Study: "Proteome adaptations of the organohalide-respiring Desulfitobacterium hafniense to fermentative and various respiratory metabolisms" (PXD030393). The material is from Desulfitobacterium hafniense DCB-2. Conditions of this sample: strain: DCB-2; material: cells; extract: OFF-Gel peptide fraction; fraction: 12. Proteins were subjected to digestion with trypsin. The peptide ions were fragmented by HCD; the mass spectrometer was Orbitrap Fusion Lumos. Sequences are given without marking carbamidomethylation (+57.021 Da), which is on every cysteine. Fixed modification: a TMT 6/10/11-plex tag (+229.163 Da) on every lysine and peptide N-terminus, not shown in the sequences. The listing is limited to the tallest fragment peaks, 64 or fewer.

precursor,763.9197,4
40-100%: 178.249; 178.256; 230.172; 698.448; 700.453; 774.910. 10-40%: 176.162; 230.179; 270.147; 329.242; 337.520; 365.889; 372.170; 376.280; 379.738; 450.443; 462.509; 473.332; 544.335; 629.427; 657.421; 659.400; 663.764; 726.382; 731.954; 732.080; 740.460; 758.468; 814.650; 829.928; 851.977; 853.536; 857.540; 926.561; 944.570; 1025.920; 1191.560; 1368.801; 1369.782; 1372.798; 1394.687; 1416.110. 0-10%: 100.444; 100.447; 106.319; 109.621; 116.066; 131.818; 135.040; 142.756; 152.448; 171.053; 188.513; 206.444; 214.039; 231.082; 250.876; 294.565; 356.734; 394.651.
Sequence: VTNLTVSIM[Oxidation]TAQPNGSTYNRPGEK
Conf.: 90%
Runners-up: none
Mods: oxidation on M9 | Chemical formula: C125[13C]8H220N34[15N]2O43S | Theoretical neutral mass: 3051.6065 Da | Precursor error: +14.1 ppm | Matched intensity: 37% | Bonds covered: 10 of 23 | From protein: FlgN family protein (Dhaf_4196, B8FTW1) | Residues: 122-145 | Organism: Desulfitobacterium hafniense
Identified fragments:
y1+	376.280
y4+	659.400
y11++	726.382
y12++	774.910
b1+	329.242
b3+	544.335
b4+	657.421
b5+	758.468
b6+	857.540
b7+	944.570
y13-H2O++	829.928
b5-H2O+	740.460
b7-H2O+	926.561
a4+	629.427
cleaved tag	230.172